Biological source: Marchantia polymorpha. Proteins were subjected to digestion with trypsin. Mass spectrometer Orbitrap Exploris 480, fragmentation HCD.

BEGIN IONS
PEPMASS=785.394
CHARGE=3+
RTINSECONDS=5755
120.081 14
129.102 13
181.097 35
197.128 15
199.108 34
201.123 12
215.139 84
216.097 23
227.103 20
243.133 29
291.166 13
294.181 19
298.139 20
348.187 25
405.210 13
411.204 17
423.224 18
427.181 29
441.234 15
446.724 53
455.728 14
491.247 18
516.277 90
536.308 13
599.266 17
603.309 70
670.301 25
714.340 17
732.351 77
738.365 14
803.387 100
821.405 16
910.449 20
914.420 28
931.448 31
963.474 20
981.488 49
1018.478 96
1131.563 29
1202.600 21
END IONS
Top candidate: EIPTLPEAETAAISQAESPAGGSK (99%)
Theoretical neutral mass: 2353.1649 Da; Share of listed intensity explained: 76%; From protein: Uncharacterized protein (AXG93_2381s1380, A0A176VQ56); Residues: 1596-1619; Precursor neutral mass: 2353.160 Da; Order not shown by the fragments: E1-I2, P3-T4, L5-A11, P19-A20, G22-K24
Peak labels: y3 291.17, y4 348.19, y6 516.28, y7 603.31, y8 732.35, y9 803.39, y10 931.45, y11 1018.48, y12 1131.56, y13 1202.60, b2 243.13, b4 441.23, y1-H2O 129.10, y8-H2O 714.34, y10-NH3 914.42, b4-H2O 423.22, b5-H2O 536.31, a2 215.14, internal-PT-H2O 181.10, internal-PT 199.11, internal-IS 201.12, internal-SQ 216.10, internal-PE 227.10, internal-PEA 298.14, internal-PEAE 427.18, internal-PEAETA 599.27